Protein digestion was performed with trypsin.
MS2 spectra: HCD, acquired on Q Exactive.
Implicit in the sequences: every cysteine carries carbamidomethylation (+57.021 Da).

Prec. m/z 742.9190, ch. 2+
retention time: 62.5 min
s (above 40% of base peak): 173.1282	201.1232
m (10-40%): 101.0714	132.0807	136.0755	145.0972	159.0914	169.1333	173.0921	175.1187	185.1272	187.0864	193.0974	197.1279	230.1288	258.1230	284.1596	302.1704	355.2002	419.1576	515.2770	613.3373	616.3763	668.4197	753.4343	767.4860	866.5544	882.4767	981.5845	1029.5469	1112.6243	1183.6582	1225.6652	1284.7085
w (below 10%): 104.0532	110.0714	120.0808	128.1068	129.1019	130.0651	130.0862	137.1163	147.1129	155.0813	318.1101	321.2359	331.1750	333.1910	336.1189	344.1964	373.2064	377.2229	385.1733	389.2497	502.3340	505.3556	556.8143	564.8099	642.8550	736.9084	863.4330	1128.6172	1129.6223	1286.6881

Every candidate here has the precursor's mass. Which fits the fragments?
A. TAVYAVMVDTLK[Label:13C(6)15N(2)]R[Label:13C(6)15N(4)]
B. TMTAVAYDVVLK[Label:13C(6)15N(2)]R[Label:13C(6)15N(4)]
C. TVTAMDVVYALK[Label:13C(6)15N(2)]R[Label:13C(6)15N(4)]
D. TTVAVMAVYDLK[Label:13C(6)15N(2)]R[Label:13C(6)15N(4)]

Candidate C, TVTAMDVVYALK[Label:13C(6)15N(2)]R[Label:13C(6)15N(4)].

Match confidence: near certain
Matched peaks: imm M at 104.0532; imm Y at 136.0755; int. TA-CO at 145.0972; int. TA-H2O at 155.0813; int. TA at 173.0921; a2 at 173.1282; y1 at 185.1272; b2 at 201.1232; b3-H2O at 284.1596; b3 at 302.1704; int. AMD at 318.1101; y2 at 321.2359; b4-H2O at 355.2002; b4 at 373.2064; int. TAMD at 419.1576; y4 at 505.3556; y9 2+ at 556.8143; y11 2+ at 642.8550; y5 at 668.4197; y6 at 767.4860; y7 at 866.5544; y8 at 981.5845; y9 at 1112.6243; y10 at 1183.6582; y11 at 1284.7085